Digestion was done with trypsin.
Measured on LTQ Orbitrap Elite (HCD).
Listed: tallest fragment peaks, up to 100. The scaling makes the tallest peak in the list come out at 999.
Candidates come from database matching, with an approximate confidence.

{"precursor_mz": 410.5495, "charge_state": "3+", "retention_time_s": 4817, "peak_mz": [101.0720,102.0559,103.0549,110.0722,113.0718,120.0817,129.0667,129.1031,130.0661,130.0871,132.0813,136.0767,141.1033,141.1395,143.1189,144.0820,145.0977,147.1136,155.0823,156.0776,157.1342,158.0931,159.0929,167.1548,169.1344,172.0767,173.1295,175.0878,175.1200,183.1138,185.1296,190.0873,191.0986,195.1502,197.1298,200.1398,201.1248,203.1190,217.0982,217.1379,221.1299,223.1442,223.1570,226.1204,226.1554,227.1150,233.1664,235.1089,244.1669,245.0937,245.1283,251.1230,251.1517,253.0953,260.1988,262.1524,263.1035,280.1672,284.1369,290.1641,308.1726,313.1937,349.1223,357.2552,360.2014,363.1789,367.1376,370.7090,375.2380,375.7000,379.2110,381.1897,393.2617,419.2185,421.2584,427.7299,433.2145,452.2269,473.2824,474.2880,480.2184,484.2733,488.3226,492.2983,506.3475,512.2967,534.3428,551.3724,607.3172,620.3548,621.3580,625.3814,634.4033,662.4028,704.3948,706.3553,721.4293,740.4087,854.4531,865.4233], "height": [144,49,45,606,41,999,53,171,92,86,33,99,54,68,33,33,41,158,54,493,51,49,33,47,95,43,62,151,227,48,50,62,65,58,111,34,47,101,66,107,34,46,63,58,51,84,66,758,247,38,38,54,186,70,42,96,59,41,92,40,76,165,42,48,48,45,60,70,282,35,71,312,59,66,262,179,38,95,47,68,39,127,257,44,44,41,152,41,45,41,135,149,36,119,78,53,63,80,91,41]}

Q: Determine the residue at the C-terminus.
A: R = arginine.

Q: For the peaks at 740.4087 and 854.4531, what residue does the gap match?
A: The spacing comes out at 114.0444. That corresponds to asparagine (N), residue mass 114.0429.

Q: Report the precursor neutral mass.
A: Evaluating 3 × (m/z − 1.00728) gives 1228.627 Da.

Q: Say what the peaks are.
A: 110.0722 -> imm(H) | 120.0817 -> imm(F) | 158.0931 -> y1-NH3 | 173.1295 -> int(LS-CO) | 175.1200 -> y1 | 183.1138 -> int(LS-H2O) | 201.1248 -> int(LS) | 223.1570 -> int(HI-CO) | 235.1089 -> a2 | 245.0937 -> b2-H2O | 245.1283 -> y2-NH3 | 251.1517 -> int(HI) | 253.0953 -> int(DH) | 262.1524 -> y2 | 263.1035 -> b2 | 313.1937 -> y5^2 | 367.1376 -> int(NDH) | 370.7090 -> y6^2 | 375.2380 -> y3 | 419.2185 -> y7-NH3^2 | 427.7299 -> y7^2 | 484.2733 -> y8^2 | 488.3226 -> y4 | 625.3814 -> y5 | 740.4087 -> y6 | 854.4531 -> y7

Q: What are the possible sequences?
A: DFINDHILSR
Conf.: very high, 99%

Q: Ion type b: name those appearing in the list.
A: b2.